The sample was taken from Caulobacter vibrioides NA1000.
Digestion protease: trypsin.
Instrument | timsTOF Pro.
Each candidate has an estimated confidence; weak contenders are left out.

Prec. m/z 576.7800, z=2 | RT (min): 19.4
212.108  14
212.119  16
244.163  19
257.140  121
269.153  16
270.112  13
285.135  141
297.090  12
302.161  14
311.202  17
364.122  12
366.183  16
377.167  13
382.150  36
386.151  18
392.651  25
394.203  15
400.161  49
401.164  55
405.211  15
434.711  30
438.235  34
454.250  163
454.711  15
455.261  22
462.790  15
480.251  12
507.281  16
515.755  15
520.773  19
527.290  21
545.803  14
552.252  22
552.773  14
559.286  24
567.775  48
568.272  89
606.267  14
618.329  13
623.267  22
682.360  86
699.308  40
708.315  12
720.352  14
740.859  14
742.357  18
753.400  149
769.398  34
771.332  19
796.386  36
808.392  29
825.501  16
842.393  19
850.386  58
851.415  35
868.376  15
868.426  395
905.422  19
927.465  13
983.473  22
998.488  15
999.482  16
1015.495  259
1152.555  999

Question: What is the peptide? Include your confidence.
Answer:
1) HFDALDAHAR (prob. 0.99)

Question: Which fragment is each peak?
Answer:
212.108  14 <?>
212.119  16 <?>
244.163  19 <?>
257.140  121 <a2>
269.153  16 <?>
270.112  13 <?>
285.135  141 <b2>
297.090  12 <?>
302.161  14 <?>
311.202  17 <?>
364.122  12 <?>
366.183  16 <?>
377.167  13 <?>
382.150  36 <b3-18>
386.151  18 <?>
392.651  25 <?>
394.203  15 <?>
400.161  49 <b3>
401.164  55 <?>
405.211  15 <?>
434.711  30 <?>
438.235  34 <?>
454.250  163 <y4>
454.711  15 <?>
455.261  22 <?>
462.790  15 <?>
480.251  12 <?>
507.281  16 <?>
515.755  15 <?>
520.773  19 <?>
527.290  21 <?>
545.803  14 <?>
552.252  22 <y5-17>
552.773  14 <?>
559.286  24 <?>
567.775  48 <prec-18(2+)>
568.272  89 <prec-17(2+)>
606.267  14 <?>
618.329  13 <?>
623.267  22 <?>
682.360  86 <y6>
699.308  40 <b6>
708.315  12 <?>
720.352  14 <?>
740.859  14 <?>
742.357  18 <?>
753.400  149 <y7>
769.398  34 <?>
771.332  19 <?>
796.386  36 <?>
808.392  29 <?>
825.501  16 <?>
842.393  19 <?>
850.386  58 <?>
851.415  35 <?>
868.376  15 <?>
868.426  395 <y8>
905.422  19 <?>
927.465  13 <?>
983.473  22 <?>
998.488  15 <?>
999.482  16 <?>
1015.495  259 <y9>
1152.555  999 <prec>

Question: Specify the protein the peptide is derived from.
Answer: Triphosphate tunnel metalloenzyme family protein (CCNA_03637, A0A0H3CDM4), residues 401 to 410.